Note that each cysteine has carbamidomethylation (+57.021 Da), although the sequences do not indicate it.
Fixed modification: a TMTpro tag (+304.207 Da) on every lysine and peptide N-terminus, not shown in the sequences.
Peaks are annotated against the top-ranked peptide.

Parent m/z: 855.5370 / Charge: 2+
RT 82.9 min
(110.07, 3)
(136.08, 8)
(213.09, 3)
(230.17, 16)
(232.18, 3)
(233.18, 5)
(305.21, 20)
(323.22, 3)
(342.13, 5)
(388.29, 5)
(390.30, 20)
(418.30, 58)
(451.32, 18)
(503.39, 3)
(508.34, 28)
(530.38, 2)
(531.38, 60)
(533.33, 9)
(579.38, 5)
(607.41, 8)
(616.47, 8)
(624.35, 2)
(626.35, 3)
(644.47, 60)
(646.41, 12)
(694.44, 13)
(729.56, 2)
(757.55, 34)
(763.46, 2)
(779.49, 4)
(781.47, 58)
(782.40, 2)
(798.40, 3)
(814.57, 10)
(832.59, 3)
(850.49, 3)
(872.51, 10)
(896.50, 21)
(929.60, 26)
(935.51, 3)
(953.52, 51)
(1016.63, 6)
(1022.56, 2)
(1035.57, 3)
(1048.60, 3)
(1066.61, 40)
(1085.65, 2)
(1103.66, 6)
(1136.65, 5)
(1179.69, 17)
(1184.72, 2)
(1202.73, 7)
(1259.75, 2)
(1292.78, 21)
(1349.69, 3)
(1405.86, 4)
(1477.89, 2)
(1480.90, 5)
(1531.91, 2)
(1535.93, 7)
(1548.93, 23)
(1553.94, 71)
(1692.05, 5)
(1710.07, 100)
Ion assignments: y(1) +K (451.32), y(2) +G (508.34), y(3) +V (607.41), y(4) +S (694.44), y(5) +S (781.47), y(6) +N[Deamidated] (896.50), y(7) +G (953.52), y(8) +I (1066.61), y(9) +I (1179.69), y(10) +L (1292.78), b(1) +I (418.30), b(2) +L (531.38), b(3) +I (644.47), b(4) +I (757.55), b(5) +G (814.57), b(6) +N[Deamidated] (929.60), b(7) +S (1016.63), b(8) +S (1103.66), b(9) +V (1202.73), b(10) +G (1259.75), y(5)-H2O (763.46), y(7)-H2O (935.51), y(8)-H2O (1048.60), b(8)-H2O (1085.65), b(9)-H2O (1184.72), a(1) (390.30), a(2) (503.39), a(3) (616.47), a(4) (729.56), prec (1710.07), cleaved tag (305.21)
Assignment: ILIIGN[Deamidated]SSVGK
Assignment confidence: 0.40
Lower-ranked matches: LLIIGN[Deamidated]SSVGK (confidence 0.40); LLLIGN[Deamidated]SSVGK (confidence 0.20)
Measured neutral mass: 1709.059 Da

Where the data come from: The biological material was derived from Rattus norvegicus. Recorded for this sample: material: hippocampus; time: young adult (8 weeks old at start); tmt mix: ethanol gavage and water gavage rats; fraction: 17. Cleaved with trypsin. The measurements were made on Q Exactive HF.